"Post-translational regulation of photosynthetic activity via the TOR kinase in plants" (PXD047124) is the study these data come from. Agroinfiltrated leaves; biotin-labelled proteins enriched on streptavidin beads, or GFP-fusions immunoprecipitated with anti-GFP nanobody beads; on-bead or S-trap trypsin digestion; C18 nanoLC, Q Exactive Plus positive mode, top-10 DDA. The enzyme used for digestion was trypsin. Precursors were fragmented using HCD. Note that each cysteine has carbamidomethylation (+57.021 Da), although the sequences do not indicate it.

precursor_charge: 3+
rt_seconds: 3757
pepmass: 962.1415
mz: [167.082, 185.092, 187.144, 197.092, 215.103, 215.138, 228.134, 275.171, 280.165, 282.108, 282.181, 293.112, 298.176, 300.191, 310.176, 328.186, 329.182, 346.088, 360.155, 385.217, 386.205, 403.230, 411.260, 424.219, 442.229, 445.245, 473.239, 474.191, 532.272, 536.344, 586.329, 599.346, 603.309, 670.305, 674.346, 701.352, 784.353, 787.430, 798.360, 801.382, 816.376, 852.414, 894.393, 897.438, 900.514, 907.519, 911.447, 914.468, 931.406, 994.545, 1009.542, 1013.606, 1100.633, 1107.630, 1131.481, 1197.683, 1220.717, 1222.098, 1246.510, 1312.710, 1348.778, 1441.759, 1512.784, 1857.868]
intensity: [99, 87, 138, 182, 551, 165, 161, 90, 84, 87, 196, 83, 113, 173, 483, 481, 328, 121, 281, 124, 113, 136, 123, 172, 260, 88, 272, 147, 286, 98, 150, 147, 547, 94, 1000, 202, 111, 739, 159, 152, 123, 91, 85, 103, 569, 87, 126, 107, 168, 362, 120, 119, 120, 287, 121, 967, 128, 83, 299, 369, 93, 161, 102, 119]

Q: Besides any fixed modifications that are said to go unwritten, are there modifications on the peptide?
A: Yes, list acetylation on the N-terminus.

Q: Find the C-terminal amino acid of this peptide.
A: Lysine, K.

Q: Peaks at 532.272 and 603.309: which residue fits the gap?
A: Observed difference: 71.037. Matching residue: alanine (A). Residue mass: 71.037.

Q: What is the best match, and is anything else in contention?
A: [Acetyl]-ATLNPFDLLDDDAEDPSLLIAAEQQK
Assignment confidence: 99%

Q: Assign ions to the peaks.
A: 275.171 [y2], 403.230 [y3], 532.272 [y4], 603.309 [y5], 674.346 [y6], 787.430 [y7], 900.514 [y8], 1013.606 [y9], 1100.633 [y10], 1197.683 [y11], 599.346 [y11++], 1312.710 [y12], 1441.759 [y13], 1512.784 [y14], 1857.868 [y17], 1222.098 [y22++], 215.103 [b2], 328.186 [b3], 442.229 [b4], 801.382 [b7], 914.468 [b8], 386.205 [y3-NH3], 385.217 [y7-H2O++], 197.092 [b2-H2O], 310.176 [b3-H2O], 424.219 [b4-H2O], 784.353 [b7-NH3], 897.438 [b8-NH3], 1009.542 [b9-H2O], 300.191 [a3], 167.082 [internal PS-H2O], 185.092 [internal PS], 187.144 [internal TL-CO], 215.138 [internal TL], 228.134 [internal LN], 280.165 [internal PSL-H2O], 298.176 [internal PSL], 329.182 [internal TLN], 346.088 [internal DDD], 360.155 [internal PFD], 411.260 [internal PSLL], 473.239 [internal PFDL], 701.352 [internal PFDLLD]

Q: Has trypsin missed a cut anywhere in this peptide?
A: No, none.

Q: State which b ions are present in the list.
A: b2, b3, b4, b7 and b8.